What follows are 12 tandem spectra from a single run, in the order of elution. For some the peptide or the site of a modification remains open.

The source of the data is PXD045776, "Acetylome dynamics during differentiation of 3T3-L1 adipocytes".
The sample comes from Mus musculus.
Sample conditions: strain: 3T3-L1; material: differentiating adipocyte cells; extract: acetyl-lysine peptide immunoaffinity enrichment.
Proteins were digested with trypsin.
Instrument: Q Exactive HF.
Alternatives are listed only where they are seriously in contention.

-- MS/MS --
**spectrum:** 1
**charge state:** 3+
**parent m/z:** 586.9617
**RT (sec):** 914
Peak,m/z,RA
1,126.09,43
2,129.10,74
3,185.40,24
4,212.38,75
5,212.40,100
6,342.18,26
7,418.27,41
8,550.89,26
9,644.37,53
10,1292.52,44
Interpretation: KPLKPC[Carbamidomethyl]C[Carbamidomethyl]AC[Carbamidomethyl]PETK[Acetyl]K (55%)
Peaks accounted for: 126.09 (Imm-K(ac)-NH3) | 129.10 (y1-H2O) | 418.27 (y3) | 644.37 (y5) | 1292.52 (y10)

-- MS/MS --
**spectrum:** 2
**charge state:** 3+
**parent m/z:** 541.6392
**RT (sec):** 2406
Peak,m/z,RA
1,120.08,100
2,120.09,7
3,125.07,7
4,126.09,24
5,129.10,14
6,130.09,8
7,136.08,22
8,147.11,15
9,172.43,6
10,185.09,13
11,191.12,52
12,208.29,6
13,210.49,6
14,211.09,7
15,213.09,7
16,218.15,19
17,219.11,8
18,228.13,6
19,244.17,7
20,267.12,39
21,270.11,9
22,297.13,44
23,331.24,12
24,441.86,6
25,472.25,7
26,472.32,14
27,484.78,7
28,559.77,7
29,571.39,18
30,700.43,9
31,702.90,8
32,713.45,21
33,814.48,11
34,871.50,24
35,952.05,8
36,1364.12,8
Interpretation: AFGQAK[Acetyl]HQPTAIIAK (90%)
Taxon: Mus musculus
Peaks accounted for: 120.08 (Imm-F) | 126.09 (Imm-K(ac)-NH3) | 129.10 (y1-H2O) | 130.09 (y1-NH3) | 147.11 (y1) | 191.12 (a2) | 218.15 (y2) | 219.11 (b2) | 331.24 (y3) | 702.90 (y13^2) | 713.45 (y7)

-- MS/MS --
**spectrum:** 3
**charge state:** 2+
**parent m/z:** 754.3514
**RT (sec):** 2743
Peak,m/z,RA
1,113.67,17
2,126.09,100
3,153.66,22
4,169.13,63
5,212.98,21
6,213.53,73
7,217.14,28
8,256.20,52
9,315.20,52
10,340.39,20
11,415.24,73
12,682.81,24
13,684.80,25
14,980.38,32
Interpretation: LMK[Acetyl]IC[Carbamidomethyl]M[Oxidation]NEDPAK (85%)
Taxon: Mus musculus
Peaks accounted for: 126.09 (Imm-K(ac)-NH3) | 217.14 (a2) | 315.20 (y3) | 415.24 (b3) | 980.38 (y8)

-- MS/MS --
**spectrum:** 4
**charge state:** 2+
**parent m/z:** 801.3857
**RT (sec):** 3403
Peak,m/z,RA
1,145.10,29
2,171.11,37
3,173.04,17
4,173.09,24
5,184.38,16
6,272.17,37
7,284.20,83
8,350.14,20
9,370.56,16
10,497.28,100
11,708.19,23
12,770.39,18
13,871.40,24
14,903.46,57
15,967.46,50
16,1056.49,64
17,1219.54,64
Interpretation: TASDFISK[Acetyl]M[Oxidation]QYPR (90%)
Taxon: Mus musculus
Peaks accounted for: 145.10 (a2) | 173.09 (b2) | 272.17 (y2) | 350.14 (internal SDF) | 967.46 (y7)
Another precursor seems to contribute: VALVYGQMNEPPGAR [z=2] - 171.11 (b2) | 284.20 (b3) | 497.28 (y5) | 871.40 (y8) | 1056.49 (y10)

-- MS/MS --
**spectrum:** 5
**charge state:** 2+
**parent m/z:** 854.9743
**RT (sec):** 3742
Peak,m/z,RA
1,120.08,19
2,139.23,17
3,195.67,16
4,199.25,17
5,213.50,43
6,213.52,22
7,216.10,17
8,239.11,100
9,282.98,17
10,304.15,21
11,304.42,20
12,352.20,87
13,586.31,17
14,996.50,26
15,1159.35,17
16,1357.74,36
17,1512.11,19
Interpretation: THLPGFVEQAGALK[Acetyl]AK (45%) or THLPGFVEQAGALKAK[Acetyl] (15%)
The site of the modification is ambiguous.
Peaks accounted for (best match): 120.08 (Imm-F) | 239.11 (b2) | 352.20 (b3) | 1357.74 (y13)

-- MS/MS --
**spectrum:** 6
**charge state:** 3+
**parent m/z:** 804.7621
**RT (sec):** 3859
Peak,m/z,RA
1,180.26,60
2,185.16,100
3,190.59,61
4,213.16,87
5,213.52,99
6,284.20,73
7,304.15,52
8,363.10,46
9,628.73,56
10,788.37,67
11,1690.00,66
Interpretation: LVAVSK[Acetyl]TKPADMVIEAYGHGQR (35%) or LVAVSKTK[Acetyl]PADMVIEAYGHGQR (20%)
The site of the modification is ambiguous.
Peaks accounted for (best match): 185.16 (a2) | 213.16 (b2) | 284.20 (b3) | 788.37 (y7)

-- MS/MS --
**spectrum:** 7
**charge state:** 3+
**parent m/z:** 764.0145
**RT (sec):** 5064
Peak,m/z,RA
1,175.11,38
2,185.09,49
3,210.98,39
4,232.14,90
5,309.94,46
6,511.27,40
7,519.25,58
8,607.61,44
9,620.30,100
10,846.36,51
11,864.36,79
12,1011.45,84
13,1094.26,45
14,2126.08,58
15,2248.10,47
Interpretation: TTVFSC[Carbamidomethyl]NLGEK[Acetyl]FDETTADGR (90%)
Taxon: Mus musculus
Peaks accounted for: 175.11 (a2) | 185.09 (b2-H2O) | 232.14 (y2) | 519.25 (y5) | 620.30 (y6) | 846.36 (y8-H2O) | 864.36 (y8) | 1011.45 (y9)

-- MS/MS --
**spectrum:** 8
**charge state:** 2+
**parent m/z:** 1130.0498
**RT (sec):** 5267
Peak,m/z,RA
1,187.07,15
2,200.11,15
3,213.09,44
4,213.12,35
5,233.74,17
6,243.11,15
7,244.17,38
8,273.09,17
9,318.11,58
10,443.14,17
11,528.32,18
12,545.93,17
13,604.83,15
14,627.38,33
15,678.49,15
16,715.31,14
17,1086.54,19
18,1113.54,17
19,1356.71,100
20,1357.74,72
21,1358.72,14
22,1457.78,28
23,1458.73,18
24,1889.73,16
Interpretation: DAMLENQTPELFQDVNK[Acetyl]PK (90%)
Taxon: Mus musculus
Peaks accounted for: 187.07 (b2) | 243.11 (internal NQ) | 244.17 (y2) | 318.11 (b3) | 528.32 (y4) | 627.38 (y5) | 1356.71 (y11)

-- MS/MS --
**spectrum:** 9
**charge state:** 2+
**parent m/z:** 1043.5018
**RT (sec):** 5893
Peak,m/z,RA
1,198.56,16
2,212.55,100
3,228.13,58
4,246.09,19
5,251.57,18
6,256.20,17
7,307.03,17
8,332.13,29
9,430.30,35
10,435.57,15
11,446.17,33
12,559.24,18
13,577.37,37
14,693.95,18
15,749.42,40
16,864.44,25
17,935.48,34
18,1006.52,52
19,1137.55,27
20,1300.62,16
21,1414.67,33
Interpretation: LNMEAINYMAADGDFK[Acetyl]IK (98%)
Taxon: Mus musculus
Peaks accounted for: 228.13 (b2) | 246.09 (internal NM) | 332.13 (internal MEA) | 430.30 (y3) | 446.17 (internal NMEA) | 559.24 (b5) | 577.37 (y4) | 749.42 (y6) | 864.44 (y7) | 935.48 (y8) | 1006.52 (y9) | 1137.55 (y10) | 1300.62 (y11) | 1414.67 (y12)

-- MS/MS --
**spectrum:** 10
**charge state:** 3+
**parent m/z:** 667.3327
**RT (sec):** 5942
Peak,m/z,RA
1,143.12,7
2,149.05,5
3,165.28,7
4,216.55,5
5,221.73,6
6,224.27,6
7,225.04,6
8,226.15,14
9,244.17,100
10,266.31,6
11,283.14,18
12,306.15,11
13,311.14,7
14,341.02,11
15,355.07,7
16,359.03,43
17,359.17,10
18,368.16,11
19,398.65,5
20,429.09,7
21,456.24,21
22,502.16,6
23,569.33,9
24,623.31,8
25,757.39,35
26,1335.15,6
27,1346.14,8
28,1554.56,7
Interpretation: AAYFGIYDTAK[Acetyl]GMLPDPK (90%)
Taxon: Mus musculus
Peaks accounted for: 143.12 (Imm-K(ac)) | 226.15 (y2-H2O) | 244.17 (y2) | 283.14 (internal YF-CO) | 306.15 (b3) | 311.14 (internal YF) | 359.17 (internal K[Acetyl]GM) | 368.16 (internal YFG) | 456.24 (y4) | 569.33 (y5) | 757.39 (y7)

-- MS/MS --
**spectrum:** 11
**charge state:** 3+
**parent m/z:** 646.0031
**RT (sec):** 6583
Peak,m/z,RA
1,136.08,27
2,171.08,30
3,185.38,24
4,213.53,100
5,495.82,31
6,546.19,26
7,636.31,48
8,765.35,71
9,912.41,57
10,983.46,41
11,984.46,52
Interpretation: SNGAIQK[Acetyl]IVAFENAFER (90%)
Taxon: Mus musculus
Peaks accounted for: 636.31 (y5) | 765.35 (y6) | 912.41 (y7) | 983.46 (y8)

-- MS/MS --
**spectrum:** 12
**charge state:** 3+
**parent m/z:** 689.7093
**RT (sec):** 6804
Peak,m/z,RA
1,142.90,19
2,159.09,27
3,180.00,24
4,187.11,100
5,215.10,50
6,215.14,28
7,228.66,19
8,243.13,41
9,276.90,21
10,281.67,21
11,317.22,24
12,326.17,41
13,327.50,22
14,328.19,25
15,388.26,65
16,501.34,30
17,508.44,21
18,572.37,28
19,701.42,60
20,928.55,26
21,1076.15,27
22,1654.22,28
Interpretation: DVLETLWGGPANLEAIAK[Acetyl]K (90%)
Taxon: Mus musculus
Peaks accounted for: 159.09 (Imm-W) | 187.11 (a2) | 215.10 (b2) | 215.14 (internal TL) | 243.13 (internal LE) | 317.22 (y2) | 328.19 (b3) | 388.26 (y3) | 501.34 (y4) | 572.37 (y5) | 701.42 (y6) | 928.55 (y8)